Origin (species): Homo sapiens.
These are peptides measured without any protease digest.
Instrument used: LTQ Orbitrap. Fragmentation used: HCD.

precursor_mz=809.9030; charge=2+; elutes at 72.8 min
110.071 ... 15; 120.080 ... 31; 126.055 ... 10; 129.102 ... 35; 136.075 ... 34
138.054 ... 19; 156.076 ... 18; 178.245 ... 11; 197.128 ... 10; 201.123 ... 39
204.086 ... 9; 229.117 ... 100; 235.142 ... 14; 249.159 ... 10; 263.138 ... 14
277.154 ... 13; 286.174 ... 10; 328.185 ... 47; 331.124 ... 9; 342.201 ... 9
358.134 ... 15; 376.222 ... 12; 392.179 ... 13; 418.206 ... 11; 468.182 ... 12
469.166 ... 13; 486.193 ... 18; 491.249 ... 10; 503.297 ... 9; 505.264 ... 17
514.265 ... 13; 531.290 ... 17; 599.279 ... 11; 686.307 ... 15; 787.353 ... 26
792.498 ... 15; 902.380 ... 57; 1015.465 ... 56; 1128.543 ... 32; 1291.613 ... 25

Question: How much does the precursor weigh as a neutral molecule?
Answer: (m/z − 1.00728) × 2 = 1617.791 Da.

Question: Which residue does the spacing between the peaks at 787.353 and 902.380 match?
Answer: The interval measures 115.027 and matches aspartate (D), residue mass 115.027.

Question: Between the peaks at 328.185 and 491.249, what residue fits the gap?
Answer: Delta = 163.064; match: tyrosine (Y) (residue mass 163.063).

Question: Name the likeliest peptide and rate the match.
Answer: VEVYLLDTSIQSDH [99%]

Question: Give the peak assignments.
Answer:
110.071	immonium H
136.075	immonium Y
156.076	y1
201.123	a2
229.117	b2
235.142	internal-VY-CO
249.159	internal-YL-CO
263.138	internal-VY
277.154	internal-YL
328.185	b3
331.124	internal-QSD
342.201	internal-LLD
358.134	y3
376.222	internal-VYL
392.179	internal-EVY
468.182	y4-H2O
469.166	y4-NH3
486.193	y4
491.249	b4
505.264	internal-EVYL
599.279	y5
686.307	y6
787.353	y7
902.380	y8
1015.465	y9
1128.543	y10
1291.613	y11

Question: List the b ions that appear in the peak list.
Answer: b2, b3 and b4.

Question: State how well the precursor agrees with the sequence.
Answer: Against the calculated m/z of 809.9016, the error is +1.7 ppm.

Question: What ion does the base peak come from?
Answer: m/z 229.117 represents b2, namely the first 2 residues (VE), charge 1+.